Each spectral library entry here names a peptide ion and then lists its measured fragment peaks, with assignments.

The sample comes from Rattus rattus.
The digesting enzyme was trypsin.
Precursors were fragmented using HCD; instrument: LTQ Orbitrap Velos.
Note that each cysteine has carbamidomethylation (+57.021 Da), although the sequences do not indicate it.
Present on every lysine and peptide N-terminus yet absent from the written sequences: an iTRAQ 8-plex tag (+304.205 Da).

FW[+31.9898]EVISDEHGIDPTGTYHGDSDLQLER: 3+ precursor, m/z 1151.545
102.055	4	imm E
110.071	100	imm H
136.075	5	imm Y
141.094	5	?
143.101	6	?
145.103	7	?
147.110	5	?
159.104	4	?
161.111	3	?
163.111	3	?
171.113	5	internal GI
174.055	4	?
175.119	23	y1
195.088	23	internal HG
199.108	5	internal PT
201.184	13	?
203.183	11	?
205.190	3	?
213.099	3	?
219.194	4	?
221.104	7	?
221.195	4	?
242.149	8	internal LQ
249.098	14	internal EH-18
267.109	10	internal EH
290.160	4	?
301.129	4	internal YH
305.205	4	?
306.120	5	internal EHG-18
324.130	11	internal EHG
339.168	6	?
348.121	7	internal W[+31.9898]E
366.147	6	?
400.223	4	y3-17
423.197	13	internal HGID
424.284	11	a1
429.088	15	?
441.173	4	?
445.120	82	?
452.278	28	b1
469.171	3	internal SDEH
469.304	6	?
495.191	4	?
512.170	3	?
526.186	6	?
581.207	4	?
585.278	3	y10^2
642.349	3	a2
658.388	41	y5
670.346	17	b2
740.346	5	b9^2
754.305	5	?
771.392	7	a3
799.391	31	b3
860.448	21	y7
870.474	5	a4
898.457	20	b4
975.488	4	y8
1011.556	8	b5
1032.497	20	y9
1169.557	7	y10
1213.593	7	b7
1214.612	3	b7 isotope
1342.648	10	b8
P(correct): 90%

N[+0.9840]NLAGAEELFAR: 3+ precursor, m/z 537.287
101.071	7	internal AG-28
102.055	13	imm E
112.087	3	imm R-17
129.066	10	internal AG
145.108	3	?
149.045	4	?
153.109	8	?
155.081	3	?
158.092	6	y1-17
167.055	14	?
168.055	3	?
173.091	3	internal AE-28
175.119	22	y1
201.087	7	internal AE
201.184	6	?
215.139	4	internal EL-28
219.112	4	internal FA
219.194	4	?
229.129	9	y2-17
231.097	3	internal EE-28
233.165	4	?
239.095	4	?
241.082	7	internal EE-18
243.135	5	internal EL
246.156	10	y2
258.109	7	internal GAE
259.093	13	internal EE
299.062	28	?
300.062	33	?
305.207	3	intact tag
322.237	3	?
330.130	3	internal AEE
344.977	6	?
345.976	8	?
354.167	3	?
360.029	6	?
376.197	5	y3-17
387.153	4	internal GAEE
388.242	3	?
393.225	14	y3
416.041	5	?
420.236	45	b1
445.120	18	?
506.276	10	a2
506.316	11	y4
517.252	6	b2-17
533.283	3	?
534.279	100	b2
617.335	3	y5-18
619.370	14	a3
635.352	16	y5
647.363	25	b3
718.401	8	b4
746.382	4	y6-18
764.393	12	y6
775.421	13	b5
835.445	3	y7
846.462	6	b6
892.451	16	y8
963.485	7	y9
975.500	4	b7
1104.551	9	b8
1105.530	4	?
1217.624	3	b9
P(correct): 95%